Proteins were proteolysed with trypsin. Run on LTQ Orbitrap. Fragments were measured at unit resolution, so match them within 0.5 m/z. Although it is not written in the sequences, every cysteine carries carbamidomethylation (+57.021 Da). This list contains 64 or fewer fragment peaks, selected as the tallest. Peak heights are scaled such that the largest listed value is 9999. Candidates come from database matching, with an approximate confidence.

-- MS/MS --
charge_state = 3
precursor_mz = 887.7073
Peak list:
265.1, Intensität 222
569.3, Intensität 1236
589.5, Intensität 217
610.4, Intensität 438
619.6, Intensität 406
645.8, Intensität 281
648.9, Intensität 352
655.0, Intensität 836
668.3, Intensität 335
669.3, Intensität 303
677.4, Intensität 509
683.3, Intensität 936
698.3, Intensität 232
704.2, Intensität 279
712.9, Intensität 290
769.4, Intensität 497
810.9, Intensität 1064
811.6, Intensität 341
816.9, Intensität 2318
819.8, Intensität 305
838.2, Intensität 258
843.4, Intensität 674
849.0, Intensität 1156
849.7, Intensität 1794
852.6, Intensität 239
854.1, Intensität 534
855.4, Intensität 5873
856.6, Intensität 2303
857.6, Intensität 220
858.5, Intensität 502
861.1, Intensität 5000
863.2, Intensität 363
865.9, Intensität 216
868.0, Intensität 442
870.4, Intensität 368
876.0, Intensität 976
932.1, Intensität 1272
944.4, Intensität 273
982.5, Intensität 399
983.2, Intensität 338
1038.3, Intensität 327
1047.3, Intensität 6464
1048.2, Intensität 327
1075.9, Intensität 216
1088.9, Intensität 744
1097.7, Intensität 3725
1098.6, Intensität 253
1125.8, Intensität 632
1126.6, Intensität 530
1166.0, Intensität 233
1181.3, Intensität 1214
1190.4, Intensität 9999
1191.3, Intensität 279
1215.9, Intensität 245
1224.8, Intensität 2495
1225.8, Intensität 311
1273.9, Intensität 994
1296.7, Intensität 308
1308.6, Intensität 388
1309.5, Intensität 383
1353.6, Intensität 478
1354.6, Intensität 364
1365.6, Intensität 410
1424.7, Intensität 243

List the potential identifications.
{"RFACDCNVTLAGPEDRTETGQS(ph)P": 0.99}

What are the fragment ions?
y2-H2O = 265.1, y5 = 569.3, y11²⁺ = 648.9, b11²⁺ = 655.0, y12²⁺ = 677.4, b12²⁺ = 683.3, y6 = 698.3, y13²⁺ = 712.9, y14²⁺ = 769.4, y15-H2O²⁺ = 810.9, b22-H3PO4³⁺ = 816.9, y15²⁺ = 819.8, b22³⁺ = 849.7, b15²⁺ = 854.1, precursor-H3PO4³⁺ = 855.4, b16²⁺ = 932.1, b17²⁺ = 982.5, b18²⁺ = 1047.3, b19²⁺ = 1097.7, b21-H2O²⁺ or y10-H2O = 1181.3, b21²⁺ = 1190.4, b22-H3PO4²⁺ = 1224.8, b22²⁺ = 1273.9, y11 = 1296.7, b11 = 1308.6, b11 13C = 1309.5, y12 = 1353.6, y12 13C = 1354.6, b12 = 1365.6, y13 = 1424.7

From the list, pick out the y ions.
y5, y6, y11, y12, y13, y14 and y15.